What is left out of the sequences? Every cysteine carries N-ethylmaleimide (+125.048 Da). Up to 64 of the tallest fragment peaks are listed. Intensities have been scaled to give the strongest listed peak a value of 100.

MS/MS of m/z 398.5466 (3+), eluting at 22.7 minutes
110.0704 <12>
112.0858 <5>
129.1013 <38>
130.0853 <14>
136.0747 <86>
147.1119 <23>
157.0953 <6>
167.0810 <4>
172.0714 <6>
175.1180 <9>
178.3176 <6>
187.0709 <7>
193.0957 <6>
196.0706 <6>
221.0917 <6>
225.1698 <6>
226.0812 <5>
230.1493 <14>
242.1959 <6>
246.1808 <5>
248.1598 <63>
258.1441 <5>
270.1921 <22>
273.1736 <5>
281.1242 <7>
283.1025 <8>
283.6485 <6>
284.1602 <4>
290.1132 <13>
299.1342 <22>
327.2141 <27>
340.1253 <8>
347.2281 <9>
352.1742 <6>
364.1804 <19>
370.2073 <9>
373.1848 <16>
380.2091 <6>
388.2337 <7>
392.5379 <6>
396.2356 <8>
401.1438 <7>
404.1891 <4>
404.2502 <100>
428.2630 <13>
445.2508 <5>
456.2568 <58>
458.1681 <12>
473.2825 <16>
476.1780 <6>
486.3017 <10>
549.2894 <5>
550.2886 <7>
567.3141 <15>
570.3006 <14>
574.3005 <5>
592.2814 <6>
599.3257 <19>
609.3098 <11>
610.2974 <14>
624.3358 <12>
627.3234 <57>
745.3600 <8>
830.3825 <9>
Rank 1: RLGENGYGVTK, probability 99%
Molecular formula: C51H84N16O17; Precursor mass error: -1.7 ppm; Share of listed intensity explained: 70%; Precursor neutral mass: 1192.618 Da; Residues the ladder does not order: R1-L2
Explained peaks: 112.0858: Imm-R-NH3, 129.1013: y1-H2O, 130.0853: y1-NH3, 136.0747: Imm-Y, 147.1119: y1, 157.0953: internal GV, 172.0714: internal NG, 187.0709: internal GE, 193.0957: internal GY-CO, 221.0917: internal GY, 230.1493: y2-H2O, 242.1959: a2, 248.1598: y2, 258.1441: internal GVT, 270.1921: b2, 284.1602: y5++, 327.2141: b3, 347.2281: y3, 404.2502: y4, 428.2630: a4, 456.2568: b4, 550.2886: y5-NH3, 567.3141: y5, 570.3006: b5, 599.3257: a6, 609.3098: b6-H2O, 610.2974: b6-NH3, 624.3358: y6, 627.3234: b6, 830.3825: b8-NH3

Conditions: Organisms in this study: Yarrowia lipolytica and Rhodotorula toruloides. Conditions of this sample: strain: IFO0880; material: cells; method: label-free data-dependent acquisition, Orbitrap Fusion Lumos. Digested with trypsin. Fragmentation = HCD.